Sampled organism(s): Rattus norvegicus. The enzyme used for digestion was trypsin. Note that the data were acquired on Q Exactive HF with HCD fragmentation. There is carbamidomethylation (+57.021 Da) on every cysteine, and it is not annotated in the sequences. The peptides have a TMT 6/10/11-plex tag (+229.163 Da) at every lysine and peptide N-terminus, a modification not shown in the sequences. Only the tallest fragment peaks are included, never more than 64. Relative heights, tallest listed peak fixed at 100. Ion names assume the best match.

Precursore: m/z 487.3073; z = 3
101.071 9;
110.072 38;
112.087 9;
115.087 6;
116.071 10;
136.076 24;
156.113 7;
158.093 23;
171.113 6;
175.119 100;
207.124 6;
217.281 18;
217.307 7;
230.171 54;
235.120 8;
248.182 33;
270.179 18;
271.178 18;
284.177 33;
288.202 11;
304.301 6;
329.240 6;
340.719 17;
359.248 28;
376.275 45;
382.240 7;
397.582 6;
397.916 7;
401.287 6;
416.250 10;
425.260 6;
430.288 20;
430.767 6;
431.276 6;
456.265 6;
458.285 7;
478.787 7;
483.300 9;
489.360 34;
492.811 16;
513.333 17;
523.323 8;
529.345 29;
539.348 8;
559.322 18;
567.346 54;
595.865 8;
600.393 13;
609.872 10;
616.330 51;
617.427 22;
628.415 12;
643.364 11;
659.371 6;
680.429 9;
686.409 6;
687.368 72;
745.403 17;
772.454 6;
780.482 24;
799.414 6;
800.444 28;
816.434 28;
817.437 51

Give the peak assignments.
376.275 y1 +K
489.360 y2 +L
780.482 y4 +YQ
329.240 b1 +V
430.288 b2 +T
567.346 b3 +H
284.177 b3^2+
680.429 b4 +L
340.719 b4^2+
359.248 y1-NH3
600.393 y3-NH3
539.348 a3
101.071 imm. Q
110.072 imm. H
136.076 imm. Y
230.171 tag ion

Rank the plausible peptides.
1) VTHLYQLK [0.99]